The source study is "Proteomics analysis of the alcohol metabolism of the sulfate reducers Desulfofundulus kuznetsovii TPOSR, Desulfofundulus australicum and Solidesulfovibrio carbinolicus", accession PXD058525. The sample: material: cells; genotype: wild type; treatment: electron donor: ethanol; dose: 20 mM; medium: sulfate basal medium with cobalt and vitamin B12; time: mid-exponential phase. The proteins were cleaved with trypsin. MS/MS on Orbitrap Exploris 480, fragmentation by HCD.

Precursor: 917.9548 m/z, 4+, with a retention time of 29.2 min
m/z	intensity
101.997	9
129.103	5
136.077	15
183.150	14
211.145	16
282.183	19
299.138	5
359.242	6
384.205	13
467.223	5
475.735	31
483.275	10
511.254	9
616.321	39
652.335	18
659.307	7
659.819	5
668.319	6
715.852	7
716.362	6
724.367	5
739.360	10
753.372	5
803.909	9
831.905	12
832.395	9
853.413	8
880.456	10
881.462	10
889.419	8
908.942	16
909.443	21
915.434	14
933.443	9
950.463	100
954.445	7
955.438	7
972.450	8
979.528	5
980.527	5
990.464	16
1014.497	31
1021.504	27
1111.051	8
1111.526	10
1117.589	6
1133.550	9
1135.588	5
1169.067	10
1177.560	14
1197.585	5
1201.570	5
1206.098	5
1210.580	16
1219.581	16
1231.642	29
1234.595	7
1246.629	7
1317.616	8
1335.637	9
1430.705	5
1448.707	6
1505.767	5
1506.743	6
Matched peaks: 652.335 is y6, 739.360 is y7, 853.413 is y8, 950.463 is y9, 475.735 is y9++, 1021.504 is y10, 511.254 is y10++, 1231.642 is y12, 616.321 is y12++, 1111.051 is y22++, 1246.629 is y25++, 384.205 is b3, 483.275 is b4, 915.434 is b8, 1014.497 is b9, 1177.560 is b10, 1234.595 is b11, 1335.637 is b12, 668.319 is b12++, 1448.707 is b13, 753.372 is b14++, 1133.550 is b21++, 1169.067 is b22++, 1219.581 is b23++, 129.103 is y1-H2O, 933.443 is y9-NH3, 467.223 is y9-NH3++, 1317.616 is b12-H2O, 659.307 is b12-H2O++, 1430.705 is b13-H2O, 715.852 is b13-H2O++, 1210.580 is b23-H2O++, 183.150 is internal PL-CO, 211.145 is internal PL, 282.183 is internal PLA, 299.138 is internal PNS, 136.077 is imm Y
Interpretation: FVHVSTDEVYGTLGPDGKFSEATPLAPNSPYSASK
Confidence: confident
Not ruled out: none found
Modified residues: none | Calculated mass: 3667.7682 Da | Mass error: +6.0 ppm | Share of listed intensity explained: 72% | Bonds covered: 17 of 34 | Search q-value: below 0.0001 | Order taken from the database: F1-H3, S5-E8, P15-E21, P24-L25, P30-K35